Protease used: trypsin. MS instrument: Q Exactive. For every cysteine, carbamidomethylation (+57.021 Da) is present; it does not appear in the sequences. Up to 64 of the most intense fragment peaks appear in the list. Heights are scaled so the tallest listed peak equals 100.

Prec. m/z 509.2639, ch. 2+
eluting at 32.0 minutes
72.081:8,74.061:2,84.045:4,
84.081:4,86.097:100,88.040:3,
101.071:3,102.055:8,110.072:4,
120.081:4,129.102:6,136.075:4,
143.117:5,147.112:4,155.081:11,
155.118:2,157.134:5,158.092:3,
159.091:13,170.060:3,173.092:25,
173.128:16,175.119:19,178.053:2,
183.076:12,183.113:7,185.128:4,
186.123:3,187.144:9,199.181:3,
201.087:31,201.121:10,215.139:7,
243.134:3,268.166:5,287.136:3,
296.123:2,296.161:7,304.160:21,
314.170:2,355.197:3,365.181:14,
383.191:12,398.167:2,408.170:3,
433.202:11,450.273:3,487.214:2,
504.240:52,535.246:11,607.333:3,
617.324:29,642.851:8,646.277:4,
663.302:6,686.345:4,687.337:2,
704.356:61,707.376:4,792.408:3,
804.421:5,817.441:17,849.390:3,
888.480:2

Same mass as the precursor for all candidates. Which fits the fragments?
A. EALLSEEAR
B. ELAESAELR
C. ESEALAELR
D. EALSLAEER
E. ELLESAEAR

EALSLAEER, option D. b and y ions with a match: 7 for A, 5 for B, 2 for C, 10 for D and 3 for E.

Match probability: 99%
Fragment annotation: 175.119 [y1], 304.160 [y2], 433.202 [y3], 504.240 [y4], 617.324 [y5], 704.356 [y6], 817.441 [y7], 888.480 [y8], 201.087 [b2], 314.170 [b3], 158.092 [y1-NH3], 287.136 [y2-NH3], 487.214 [y4-NH3], 686.345 [y6-H2O], 183.076 [b2-H2O], 296.161 [b3-H2O], 383.191 [b4-H2O], 102.055 [a1], 173.092 [a2], 157.134 [internal-AL-CO], 173.128 [internal-LS-CO], 183.113 [internal-LS-H2O], 185.128 [internal-AL], 201.121 [internal-LS], 84.045 [immonium E-H2O], 86.097 [immonium L/I]